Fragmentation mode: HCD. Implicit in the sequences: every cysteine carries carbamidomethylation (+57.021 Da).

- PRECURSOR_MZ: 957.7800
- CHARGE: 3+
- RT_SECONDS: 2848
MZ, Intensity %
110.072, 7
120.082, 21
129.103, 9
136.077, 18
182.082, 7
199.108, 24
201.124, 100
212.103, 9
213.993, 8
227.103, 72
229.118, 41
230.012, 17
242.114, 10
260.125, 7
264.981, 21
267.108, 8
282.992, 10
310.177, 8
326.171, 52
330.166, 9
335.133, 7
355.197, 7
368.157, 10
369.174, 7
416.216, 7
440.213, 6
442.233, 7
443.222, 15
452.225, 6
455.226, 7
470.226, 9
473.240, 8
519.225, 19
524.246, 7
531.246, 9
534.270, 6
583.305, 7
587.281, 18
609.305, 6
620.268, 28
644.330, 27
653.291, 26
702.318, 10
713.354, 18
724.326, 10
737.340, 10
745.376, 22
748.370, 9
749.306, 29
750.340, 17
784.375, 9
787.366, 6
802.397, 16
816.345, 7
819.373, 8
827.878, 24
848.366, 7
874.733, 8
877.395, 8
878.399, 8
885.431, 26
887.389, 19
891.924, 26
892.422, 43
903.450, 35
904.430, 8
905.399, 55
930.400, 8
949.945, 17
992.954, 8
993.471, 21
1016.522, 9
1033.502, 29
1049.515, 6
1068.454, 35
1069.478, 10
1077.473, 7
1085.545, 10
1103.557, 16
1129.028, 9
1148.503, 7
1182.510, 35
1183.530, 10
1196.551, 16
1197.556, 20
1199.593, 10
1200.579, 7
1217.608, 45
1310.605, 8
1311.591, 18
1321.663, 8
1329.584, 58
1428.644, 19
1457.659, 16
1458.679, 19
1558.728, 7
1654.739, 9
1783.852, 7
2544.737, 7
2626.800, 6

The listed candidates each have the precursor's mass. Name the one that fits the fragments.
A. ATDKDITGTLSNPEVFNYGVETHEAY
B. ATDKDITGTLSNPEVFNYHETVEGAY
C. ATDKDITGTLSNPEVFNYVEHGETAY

Candidate A: ATDKDITGTLSNPEVFNYGVETHEAY. Match counts for b and y ions: 23 for A, 19 for B and 20 for C.

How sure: almost certain
Identified fragments: 201.124 int(LS), 227.103 int(PE), 1329.584 y11, 905.399 y8, 326.171 int(PEV), 1217.608 b12, 229.118 int(DI), 1068.454 y9, 903.450 b9, 1182.510 y10, 749.306 y6, 620.268 y5, 644.330 b6, 885.431 b9-18, 827.878 y14^2+, 199.108 int(PE-28), 745.376 b7, 120.082 imm F, 1428.644 y12, 519.225 y4, 887.389 y8-18, 136.077 imm Y, 587.281 int(PEVFN), 713.354 b14-18^2+, 1103.557 b11, 802.397 b8, 443.222 b9-18^2+, 1085.545 b11-18, 1199.593 b12-18, 368.157 int(ETH), 1654.739 y14, 330.166 int(DIT), 1016.522 b10, 784.375 b8-18, 531.246 b5, 212.103 int(NP), 267.108 int(HE), 473.240 int(PEVF), 819.373 y14-17^2+, 182.082 y1, 848.366 y7, 416.216 b4, 260.125 a3, 1200.579 b12-17, 110.072 imm H, 440.213 int(NPEV), 452.225 b9^2+, 609.305 b12^2+